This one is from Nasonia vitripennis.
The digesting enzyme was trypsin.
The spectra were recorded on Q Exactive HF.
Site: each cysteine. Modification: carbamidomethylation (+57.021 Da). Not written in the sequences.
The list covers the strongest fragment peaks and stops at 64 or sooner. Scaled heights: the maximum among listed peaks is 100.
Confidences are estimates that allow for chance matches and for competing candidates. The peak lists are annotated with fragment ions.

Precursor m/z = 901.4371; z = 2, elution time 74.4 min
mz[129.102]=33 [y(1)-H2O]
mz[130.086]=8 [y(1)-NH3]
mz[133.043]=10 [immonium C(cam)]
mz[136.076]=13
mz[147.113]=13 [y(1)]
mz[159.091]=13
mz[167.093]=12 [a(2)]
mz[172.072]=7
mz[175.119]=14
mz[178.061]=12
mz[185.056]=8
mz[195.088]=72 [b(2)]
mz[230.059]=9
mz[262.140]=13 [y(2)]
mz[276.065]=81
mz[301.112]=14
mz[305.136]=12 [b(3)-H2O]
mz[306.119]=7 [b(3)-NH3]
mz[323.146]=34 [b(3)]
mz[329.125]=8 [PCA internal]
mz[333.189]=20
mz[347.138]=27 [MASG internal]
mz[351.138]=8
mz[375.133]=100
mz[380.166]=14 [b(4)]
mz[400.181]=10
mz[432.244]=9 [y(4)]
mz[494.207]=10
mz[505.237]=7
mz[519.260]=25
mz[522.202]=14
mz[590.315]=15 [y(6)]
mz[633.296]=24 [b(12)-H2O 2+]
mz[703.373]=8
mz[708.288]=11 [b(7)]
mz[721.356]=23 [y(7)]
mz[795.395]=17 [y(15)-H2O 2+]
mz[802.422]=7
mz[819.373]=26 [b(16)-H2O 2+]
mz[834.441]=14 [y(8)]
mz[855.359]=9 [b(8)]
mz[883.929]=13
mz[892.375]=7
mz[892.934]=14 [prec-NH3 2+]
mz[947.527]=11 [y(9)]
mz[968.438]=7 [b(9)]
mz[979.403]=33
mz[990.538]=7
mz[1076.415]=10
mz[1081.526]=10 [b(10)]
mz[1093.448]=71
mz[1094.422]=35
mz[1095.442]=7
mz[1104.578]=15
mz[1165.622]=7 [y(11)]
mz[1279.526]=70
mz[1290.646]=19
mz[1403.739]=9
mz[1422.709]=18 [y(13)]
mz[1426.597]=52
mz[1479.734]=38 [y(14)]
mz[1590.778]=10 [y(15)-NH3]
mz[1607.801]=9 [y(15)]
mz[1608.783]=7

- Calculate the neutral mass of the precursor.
  Neutral mass: 1800.860 Da; formula: (m/z − 1.00728) × 2.

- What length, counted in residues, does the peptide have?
  17 residues in total.

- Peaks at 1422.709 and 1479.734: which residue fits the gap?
  The observed gap, 57.025, agrees with the residue mass of glycine (G), 57.021.

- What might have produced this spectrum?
  GHQGPCAFLIMASGLDK 0.99
Looks chimeric with: CDVFWNCWNGEASR, charge 2, m/z 900.86; its peaks: y(1) 175.119, b(2) 276.065, y(3) 333.189, b(3) 375.133, b(4) 522.202, y(8) 979.403, y(9) 1093.448, y(10) 1279.526, y(11) 1426.597